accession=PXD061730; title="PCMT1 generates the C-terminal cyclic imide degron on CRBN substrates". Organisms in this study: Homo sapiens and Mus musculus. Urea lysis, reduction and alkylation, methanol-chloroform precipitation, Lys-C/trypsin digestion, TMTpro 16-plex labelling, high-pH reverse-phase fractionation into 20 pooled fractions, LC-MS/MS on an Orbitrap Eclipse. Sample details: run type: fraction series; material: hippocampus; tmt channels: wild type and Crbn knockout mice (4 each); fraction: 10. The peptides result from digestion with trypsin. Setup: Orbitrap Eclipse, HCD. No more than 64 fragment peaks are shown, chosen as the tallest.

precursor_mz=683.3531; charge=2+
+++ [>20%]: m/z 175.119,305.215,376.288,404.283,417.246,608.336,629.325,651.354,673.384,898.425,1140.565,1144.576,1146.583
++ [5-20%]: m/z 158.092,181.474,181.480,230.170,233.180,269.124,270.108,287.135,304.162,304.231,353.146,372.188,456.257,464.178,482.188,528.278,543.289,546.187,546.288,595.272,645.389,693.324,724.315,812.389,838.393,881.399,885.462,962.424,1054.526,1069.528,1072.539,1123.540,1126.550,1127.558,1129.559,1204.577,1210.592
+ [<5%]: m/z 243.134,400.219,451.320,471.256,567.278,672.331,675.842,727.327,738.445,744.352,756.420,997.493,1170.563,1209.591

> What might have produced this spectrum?
  (+304.21)-VPGDM(+15.99)EIER 0.99

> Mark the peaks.
158.092 [y1-NH3], 175.119 [y1], 270.108 [int PGD], 287.135 [y2-NH3], 304.162 [y2], 305.215 [intact tag], 376.288 [a1], 400.219 [y3-NH3], 404.283 [b1], 417.246 [y3], 528.278 [y4-H2O], 546.187 [int PGDM(+15.99)E], 546.288 [y4], 629.325 [y5-CH4SO], 645.389 [a4], 651.354 [precursor-CH4SO++], 673.384 [b4], 693.324 [y5], 744.352 [y6-CH4SO], 756.420 [b5-CH4SO], 885.462 [b6-CH4SO], 898.425 [y8-CH4SO], 962.424 [y8]